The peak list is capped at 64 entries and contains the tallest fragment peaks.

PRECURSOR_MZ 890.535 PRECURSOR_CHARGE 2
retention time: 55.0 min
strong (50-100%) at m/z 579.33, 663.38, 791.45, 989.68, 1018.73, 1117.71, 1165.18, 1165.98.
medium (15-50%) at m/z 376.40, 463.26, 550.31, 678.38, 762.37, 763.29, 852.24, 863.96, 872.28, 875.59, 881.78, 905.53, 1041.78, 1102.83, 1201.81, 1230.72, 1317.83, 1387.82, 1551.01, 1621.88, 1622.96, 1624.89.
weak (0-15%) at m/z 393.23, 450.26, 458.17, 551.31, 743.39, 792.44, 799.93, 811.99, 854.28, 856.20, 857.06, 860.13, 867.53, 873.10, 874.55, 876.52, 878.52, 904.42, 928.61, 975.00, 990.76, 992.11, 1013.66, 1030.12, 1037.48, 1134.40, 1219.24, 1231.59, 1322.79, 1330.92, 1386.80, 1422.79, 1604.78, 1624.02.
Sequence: [+229.1629]-YGEVLNLVLSSK[+229.1629] (0.99)
Modifications: a TMT 6/10/11-plex tag on the N-terminus and a TMT 6/10/11-plex tag on K12
Calculated mass: 1779.0548 Da
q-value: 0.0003
Source protein: DnaJ homolog subfamily C member 17 (DNAJC17, Q9NVM6)
Position in protein: 201-212
Species: Homo sapiens
Precursor neutral mass: 1779.055 Da
Residues the ladder does not order: none
Fragment matches: 376.40 = y1, 393.23 = b1, 450.26 = b2, 463.26 = y2, 550.31 = y3, 579.33 = b3, 663.38 = y4, 678.38 = b4, 762.37 = y5, 763.29 = y5 iso1, 791.45 = b5, 792.44 = b5 iso1, 875.59 = y6, 876.52 = y6 iso1, 881.78 = prec-H2O²⁺, 905.53 = b6, 989.68 = y7, 990.76 = y7 iso1, 1018.73 = b7, 1102.83 = y8, 1117.71 = b8, 1201.81 = y9, 1230.72 = b9, 1231.59 = b9 iso1, 1317.83 = b10, 1330.92 = y10, 1386.80 = b11-H2O, 1387.82 = y11

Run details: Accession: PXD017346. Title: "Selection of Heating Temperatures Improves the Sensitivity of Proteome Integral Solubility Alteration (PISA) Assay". Organism(s): Homo sapiens. The sample: material: cell line lysate. enzyme=trypsin. The peptide ions were fragmented by CID; the mass spectrometer was Orbitrap Fusion. Fragments were measured at unit resolution, so match them within 0.5 m/z.